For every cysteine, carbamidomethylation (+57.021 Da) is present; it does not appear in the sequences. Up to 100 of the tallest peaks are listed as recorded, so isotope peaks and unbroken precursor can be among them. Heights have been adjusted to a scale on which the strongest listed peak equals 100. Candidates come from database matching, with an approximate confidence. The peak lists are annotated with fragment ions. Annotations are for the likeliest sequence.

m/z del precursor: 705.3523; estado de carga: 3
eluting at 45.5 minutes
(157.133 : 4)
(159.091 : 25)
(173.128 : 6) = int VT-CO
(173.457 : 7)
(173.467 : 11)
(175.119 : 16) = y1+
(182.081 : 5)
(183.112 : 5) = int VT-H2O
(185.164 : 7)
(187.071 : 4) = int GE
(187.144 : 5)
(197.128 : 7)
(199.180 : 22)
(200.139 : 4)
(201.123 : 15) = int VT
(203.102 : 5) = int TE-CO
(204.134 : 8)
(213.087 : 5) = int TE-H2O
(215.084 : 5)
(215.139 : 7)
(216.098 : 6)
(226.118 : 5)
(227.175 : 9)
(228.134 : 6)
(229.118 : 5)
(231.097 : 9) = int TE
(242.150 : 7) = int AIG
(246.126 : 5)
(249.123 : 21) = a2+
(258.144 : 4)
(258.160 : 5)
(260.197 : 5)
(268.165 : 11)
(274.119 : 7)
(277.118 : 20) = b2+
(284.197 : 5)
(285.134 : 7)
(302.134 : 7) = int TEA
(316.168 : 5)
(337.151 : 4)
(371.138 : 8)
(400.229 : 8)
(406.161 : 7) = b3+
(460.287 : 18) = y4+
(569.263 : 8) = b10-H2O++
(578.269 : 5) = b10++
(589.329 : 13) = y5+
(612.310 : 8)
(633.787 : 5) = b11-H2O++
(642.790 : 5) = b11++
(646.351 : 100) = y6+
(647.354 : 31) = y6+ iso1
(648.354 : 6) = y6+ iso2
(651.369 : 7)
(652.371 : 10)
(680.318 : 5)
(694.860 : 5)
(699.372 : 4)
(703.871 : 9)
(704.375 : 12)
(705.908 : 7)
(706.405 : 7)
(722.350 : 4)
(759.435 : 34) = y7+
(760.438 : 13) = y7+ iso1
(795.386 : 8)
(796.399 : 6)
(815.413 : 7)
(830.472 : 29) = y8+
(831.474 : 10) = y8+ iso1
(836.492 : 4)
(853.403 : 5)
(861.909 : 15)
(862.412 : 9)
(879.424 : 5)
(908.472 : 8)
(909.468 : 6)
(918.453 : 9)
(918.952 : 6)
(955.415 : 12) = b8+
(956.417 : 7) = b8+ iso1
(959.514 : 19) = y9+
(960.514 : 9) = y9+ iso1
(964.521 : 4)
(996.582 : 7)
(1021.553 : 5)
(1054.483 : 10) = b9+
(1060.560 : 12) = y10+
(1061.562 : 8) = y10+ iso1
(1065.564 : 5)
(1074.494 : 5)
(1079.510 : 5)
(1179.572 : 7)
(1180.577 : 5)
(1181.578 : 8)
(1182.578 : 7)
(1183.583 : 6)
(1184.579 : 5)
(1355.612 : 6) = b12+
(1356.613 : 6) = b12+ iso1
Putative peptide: FEEYKGSNVTEAIGESVVR [0.99]
Mods: none | Explained intensity: 52% | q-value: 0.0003

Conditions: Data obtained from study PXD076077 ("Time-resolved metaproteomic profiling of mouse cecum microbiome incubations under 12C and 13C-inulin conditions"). The peptides come from proteins digested with trypsin. Fragment spectra were generated by HCD and measured on Orbitrap Fusion.